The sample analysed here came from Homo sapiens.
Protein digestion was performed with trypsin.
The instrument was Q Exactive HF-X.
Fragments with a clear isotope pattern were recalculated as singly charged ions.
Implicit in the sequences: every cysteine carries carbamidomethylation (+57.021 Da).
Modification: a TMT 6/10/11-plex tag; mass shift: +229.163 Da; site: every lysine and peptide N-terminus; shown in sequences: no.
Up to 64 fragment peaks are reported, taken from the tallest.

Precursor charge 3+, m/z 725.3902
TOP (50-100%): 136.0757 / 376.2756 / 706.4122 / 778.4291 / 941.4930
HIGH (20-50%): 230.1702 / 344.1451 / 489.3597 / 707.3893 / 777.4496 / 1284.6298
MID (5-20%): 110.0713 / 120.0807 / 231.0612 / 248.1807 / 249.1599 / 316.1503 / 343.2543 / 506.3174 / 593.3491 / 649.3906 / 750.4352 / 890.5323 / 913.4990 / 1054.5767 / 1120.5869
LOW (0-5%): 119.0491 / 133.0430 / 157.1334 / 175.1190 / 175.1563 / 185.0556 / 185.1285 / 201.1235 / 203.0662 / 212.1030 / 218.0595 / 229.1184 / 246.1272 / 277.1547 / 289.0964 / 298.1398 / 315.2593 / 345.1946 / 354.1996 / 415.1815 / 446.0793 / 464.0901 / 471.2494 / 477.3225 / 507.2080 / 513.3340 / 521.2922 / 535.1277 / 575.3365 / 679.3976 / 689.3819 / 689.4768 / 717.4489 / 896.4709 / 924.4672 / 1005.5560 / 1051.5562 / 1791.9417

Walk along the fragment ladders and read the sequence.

The precursor m/z of 725.3902 at charge 3+ translates to a neutral mass of 2173.149 Da.

For the y series, read from the C-terminus and start from water plus a proton (19.018):
y1 376.2756: +357.2578 = K(+229.16)
y2 489.3597: +113.0841 = L/I
y3 649.3906: +160.0309 = C(+57.02)
y4 706.4122: +57.0216 = G
y5 777.4496: +71.0374 = A
y6 890.5323: +113.0827 = L/I
y7 1005.5560: +115.0237 = D
y8 1120.5869: +115.0309 = tentatively D
Final y -> MH+: 1053.57 = an unassigned stretch

b ladder from the N-terminus, baseline proton = 1.007:
b1 343.2543: +342.2470 = L/I with the terminal +229.16
b2 506.3174: +163.0631 = Y
b3 593.3491: +87.0317 = S
b4 707.3893: +114.0402 = N
b5 778.4291: +71.0398 = A
b6 941.4930: +163.0639 = Y
b7 1054.5767: +113.0837 = L/I
b9 1284.6298: +230.0531 = tentatively D + D

Partial sequence: LYSNAYL[115.0309]DLAGCLK. Mass does not tell L from I, so L stands for either.

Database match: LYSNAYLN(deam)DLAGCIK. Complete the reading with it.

N(deam) weighs 115.027, for the gap of 115.0309.
Total: 2173.149 Da calculated, 2173.149 Da from the precursor.

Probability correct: 0.99
Peak identities:
778.4291 b5
136.0757 Y immonium
941.4930 b6
376.2756 y1
706.4122 y4
707.3893 b4
230.1702 cleaved tag
489.3597 y2
777.4496 y5
1284.6298 b9
344.1451 internal-LN(deam)D
649.3906 y3
750.4352 a5
913.4990 a6
343.2543 b1
506.3174 b2
1054.5767 b7
1120.5869 y8
890.5323 y6
593.3491 b3
231.0612 internal-N(deam)D
249.1599 internal-YL-CO
133.0430 C(cam) immonium
229.1184 internal-LN(deam)
185.1285 internal-LA
289.0964 internal-AGC
218.0595 internal-GC
679.3976 a4
315.2593 a1
157.1334 internal-LA-CO
277.1547 internal-YL
689.3819 b4-H2O
575.3365 b3-H2O
924.4672 b6-NH3
415.1815 internal-N(deam)DLA
1005.5560 y7
201.1235 internal-LN(deam)-CO
345.1946 y4-NH3++
203.0662 internal-N(deam)D-CO
507.2080 internal-YLN(deam)D